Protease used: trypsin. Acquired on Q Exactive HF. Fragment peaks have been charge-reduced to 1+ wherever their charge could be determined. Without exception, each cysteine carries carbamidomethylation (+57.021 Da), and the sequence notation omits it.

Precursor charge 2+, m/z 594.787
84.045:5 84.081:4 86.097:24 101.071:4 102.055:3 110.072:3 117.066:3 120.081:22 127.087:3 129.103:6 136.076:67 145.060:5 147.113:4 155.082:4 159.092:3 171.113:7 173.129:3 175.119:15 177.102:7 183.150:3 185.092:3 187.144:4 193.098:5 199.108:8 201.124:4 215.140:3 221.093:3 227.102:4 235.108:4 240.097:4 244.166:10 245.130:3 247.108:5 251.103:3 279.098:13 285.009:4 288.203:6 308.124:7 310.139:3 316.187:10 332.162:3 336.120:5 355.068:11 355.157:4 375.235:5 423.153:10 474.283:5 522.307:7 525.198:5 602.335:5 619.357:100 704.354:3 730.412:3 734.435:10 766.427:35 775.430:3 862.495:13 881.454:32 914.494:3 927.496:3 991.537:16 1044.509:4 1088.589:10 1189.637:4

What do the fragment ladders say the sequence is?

In neutral form, the 2+ precursor at m/z 594.787 has a mass of 1187.559 Da.

y ions read from the C-terminal end; the starting point is water plus a proton (19.018):
y1 175.119: +156.101 = R
y2 288.203: +113.084 = L/I
y3 375.235: +87.032 = S
y4 522.307: +147.072 = F
y5 619.357: +97.050 = P
y6 766.427: +147.070 = F
y7 881.454: +115.027 = D
y8 1044.509: +163.055 = Y
Remaining mass between the last y ion and MH+: 144.06 = a gap, perhaps G + S

b-ion series, N-terminus onward, starting at 1.007 (a proton):
b2 145.060: +144.053 = a gap, perhaps G + S
b3 308.124: +163.064 = Y
b4 423.153: +115.029 = D

That gives (144.053 Da)YDFPFSLR; these steps do not settle the rest. Leu and Ile weigh the same, so both are written L.

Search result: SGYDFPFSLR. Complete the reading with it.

SG accounts for the 144.053 gap (calc. 144.053).
Total: 1187.561 Da calculated, 1187.559 Da from the precursor.

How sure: near certain
Peaks accounted for: 86.097 [imm L/I], 117.066 [a2], 120.081 [imm F], 136.076 [imm Y], 145.060 [b2], 173.129 [internal SL-CO], 175.119 [y1], 193.098 [internal GY-CO], 201.124 [internal SL], 221.093 [internal GY], 235.108 [internal FS], 245.130 [internal FP], 251.103 [internal YD-CO], 279.098 [internal YD], 288.203 [y2], 308.124 [b3], 332.162 [internal PFS], 336.120 [internal GYD], 375.235 [y3], 423.153 [b4], 522.307 [y4], 602.335 [y5-NH3], 619.357 [y5], 766.427 [y6], 881.454 [y7], 1044.509 [y8]